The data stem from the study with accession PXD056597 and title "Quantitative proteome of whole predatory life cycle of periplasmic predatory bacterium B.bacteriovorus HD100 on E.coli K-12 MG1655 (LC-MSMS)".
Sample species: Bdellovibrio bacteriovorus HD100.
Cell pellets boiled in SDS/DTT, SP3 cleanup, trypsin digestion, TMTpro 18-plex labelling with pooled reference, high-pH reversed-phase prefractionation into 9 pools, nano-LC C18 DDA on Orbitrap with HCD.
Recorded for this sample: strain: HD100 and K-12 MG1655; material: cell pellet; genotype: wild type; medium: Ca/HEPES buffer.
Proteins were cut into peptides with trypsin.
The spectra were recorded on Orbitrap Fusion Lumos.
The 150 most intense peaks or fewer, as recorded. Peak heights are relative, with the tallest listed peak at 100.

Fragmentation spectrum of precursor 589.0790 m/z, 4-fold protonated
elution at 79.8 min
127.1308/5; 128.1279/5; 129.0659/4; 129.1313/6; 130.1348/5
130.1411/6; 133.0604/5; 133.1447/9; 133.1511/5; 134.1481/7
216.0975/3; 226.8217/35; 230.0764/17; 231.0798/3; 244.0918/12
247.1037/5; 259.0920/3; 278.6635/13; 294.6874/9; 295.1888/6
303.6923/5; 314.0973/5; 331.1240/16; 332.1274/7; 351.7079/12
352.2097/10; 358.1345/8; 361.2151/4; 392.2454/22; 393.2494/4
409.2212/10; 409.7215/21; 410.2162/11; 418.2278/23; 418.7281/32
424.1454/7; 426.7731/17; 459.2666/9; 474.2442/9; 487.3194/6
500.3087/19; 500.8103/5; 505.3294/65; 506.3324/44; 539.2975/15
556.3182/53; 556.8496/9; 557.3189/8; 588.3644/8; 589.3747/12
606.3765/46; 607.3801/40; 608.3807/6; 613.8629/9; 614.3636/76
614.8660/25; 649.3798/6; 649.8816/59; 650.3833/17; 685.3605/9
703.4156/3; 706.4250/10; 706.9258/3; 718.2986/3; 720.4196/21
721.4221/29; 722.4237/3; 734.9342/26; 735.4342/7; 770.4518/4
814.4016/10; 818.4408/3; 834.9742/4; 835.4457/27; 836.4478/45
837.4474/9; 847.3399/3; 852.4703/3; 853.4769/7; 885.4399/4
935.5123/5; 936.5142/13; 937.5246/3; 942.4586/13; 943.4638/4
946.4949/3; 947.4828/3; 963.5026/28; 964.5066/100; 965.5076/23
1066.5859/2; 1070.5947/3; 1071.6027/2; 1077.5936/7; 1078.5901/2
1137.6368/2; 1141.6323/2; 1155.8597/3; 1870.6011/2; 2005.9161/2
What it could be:
1) (+304.21)-K(+304.21)DFLDALGAEEPGLNR (99%)
Molecular formula: C92[13C]14H171N23[15N]4O32
Precursor error: -2.8 ppm
Cleavages seen: 11 of 15
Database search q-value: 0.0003
Protein match: Ribosome-binding ATPase YchF (ychF, Q6MJR2)
Taxon: Bdellovibrio bacteriovorus
Residues whose order the peaks leave open: K1-D2, G13-R16
Fragment ions: {"459.2666": "y_4", "556.3182": "y_5", "278.6635": "y_5^2", "685.3605": "y_6", "814.4016": "y_7", "885.4399": "y_8", "942.4586": "y_9", "426.7731": "b_2^2", "500.3087": "b_3^2", "556.8496": "b_4^2", "614.3636": "b_5^2", "649.8816": "b_6^2", "706.4250": "b_7^2", "734.9342": "b_8^2", "770.4518": "b_9^2", "834.9742": "b_10^2", "539.2975": "y_5-17", "127.1308": "reporter", "128.1279": "reporter", "129.1313": "reporter", "130.1348": "reporter", "130.1411": "reporter", "133.1447": "reporter", "133.1511": "reporter", "134.1481": "reporter", "500.8103": "b_3^2 isotope", "557.3189": "y_5 isotope", "614.8660": "b_5^2 isotope", "650.3833": "b_6^2 isotope", "706.9258": "b_7^2 isotope", "735.4342": "b_8^2 isotope", "943.4638": "y_9 isotope"}